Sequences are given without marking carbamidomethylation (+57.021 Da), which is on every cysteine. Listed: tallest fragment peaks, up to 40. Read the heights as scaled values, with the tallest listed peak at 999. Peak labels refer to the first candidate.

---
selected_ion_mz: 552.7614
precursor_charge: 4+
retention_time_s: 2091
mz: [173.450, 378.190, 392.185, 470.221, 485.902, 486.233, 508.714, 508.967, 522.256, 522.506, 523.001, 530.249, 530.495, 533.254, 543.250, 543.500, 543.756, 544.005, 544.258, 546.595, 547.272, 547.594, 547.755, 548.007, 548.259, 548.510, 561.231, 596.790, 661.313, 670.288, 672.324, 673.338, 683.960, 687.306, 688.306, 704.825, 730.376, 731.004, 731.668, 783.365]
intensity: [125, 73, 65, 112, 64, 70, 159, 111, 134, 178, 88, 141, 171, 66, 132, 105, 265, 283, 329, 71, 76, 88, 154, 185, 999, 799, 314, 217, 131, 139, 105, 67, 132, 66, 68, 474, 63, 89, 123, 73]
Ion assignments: y_11++ 596.790, y_12++ 661.313, y_13++ 704.825, y_13+++ 470.221, b_6+ 687.306, b_6-NH3+ 670.288, b_7-NH3+ 783.365, b_7-NH3++ 392.185, b_10-H2O++ 543.250, precursor-H2O++++ 548.259, precursor-NH3++++ 548.510
First choice: QGRSEEISESESEETSAPKK
Match confidence: 0.60
Neutral mass: 2207.016 Da

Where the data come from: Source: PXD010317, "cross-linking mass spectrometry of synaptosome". The sample analysed here came from Mus musculus. Cross-linking mass spectrometry with the MS-cleavable cross-linker DSSO was used to map protein-protein interactions and complex architecture in synaptosome and microsome fractions from mouse hippocampus and cerebellum. Each preparation was fractionated by strong cation exchange and the later, higher-charged fractions were analysed by LC-MS. Experimental condition: run type: fraction series; strain: C57BL/6; material: cerebellum; extract: synaptosome fraction; treatment: DSSO cross-linking; fraction: SCX fraction 18. The protease here was trypsin. Instrument: LTQ Orbitrap Elite (fragmentation by CID).